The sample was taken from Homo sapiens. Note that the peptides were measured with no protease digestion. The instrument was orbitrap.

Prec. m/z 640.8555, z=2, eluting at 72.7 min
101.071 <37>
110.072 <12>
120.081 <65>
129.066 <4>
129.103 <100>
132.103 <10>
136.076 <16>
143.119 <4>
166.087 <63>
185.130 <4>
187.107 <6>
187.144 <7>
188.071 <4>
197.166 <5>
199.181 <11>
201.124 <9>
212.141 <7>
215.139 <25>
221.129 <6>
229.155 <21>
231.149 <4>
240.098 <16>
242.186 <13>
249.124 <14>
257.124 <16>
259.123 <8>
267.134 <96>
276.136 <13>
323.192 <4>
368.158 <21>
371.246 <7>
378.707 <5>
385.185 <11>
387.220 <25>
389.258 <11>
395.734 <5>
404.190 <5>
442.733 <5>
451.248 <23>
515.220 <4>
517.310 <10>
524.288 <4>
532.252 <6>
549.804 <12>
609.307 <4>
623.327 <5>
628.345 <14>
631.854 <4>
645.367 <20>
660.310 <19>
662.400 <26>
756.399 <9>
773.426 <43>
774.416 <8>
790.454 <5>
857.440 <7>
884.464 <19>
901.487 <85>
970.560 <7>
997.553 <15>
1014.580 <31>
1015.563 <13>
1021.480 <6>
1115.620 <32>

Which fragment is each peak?
166.087	y1
267.134	y2
242.186	b2
389.258	b3
517.310	b4
645.367	b5
323.192	b5++
773.426	b6
387.220	b6++
901.487	b7
451.248	b7++
1014.580	b8
1115.620	b9
249.124	y2-H2O
371.246	b3-H2O
628.345	b5-NH3
756.399	b6-NH3
378.707	b6-NH3++
884.464	b7-NH3
442.733	b7-NH3++
997.553	b8-NH3
549.804	b9-NH3++
631.854	precursor-H2O++
187.144	internal-LT-CO
215.139	internal-LT
257.124	internal-QQ
276.136	internal-FQ
385.185	internal-QQQ
404.190	internal-FQQ
532.252	internal-FQQQ
101.071	immonium Q
120.081	immonium F

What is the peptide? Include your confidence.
{"KLFQQQQLTF": "99%"}

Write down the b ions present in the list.
b2, b3, b4, b5, b6, b7, b8 and b9.

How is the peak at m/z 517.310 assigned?
m/z 517.310 corresponds to b4, i.e. the first 4 residues (KLFQ), charge 1+.

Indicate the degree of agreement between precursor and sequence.
Expected m/z 640.8535; deviation +3.1 ppm.

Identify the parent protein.
Sperm acrosome-associated protein 9 (SPACA9, Q96E40), residues 16 to 25.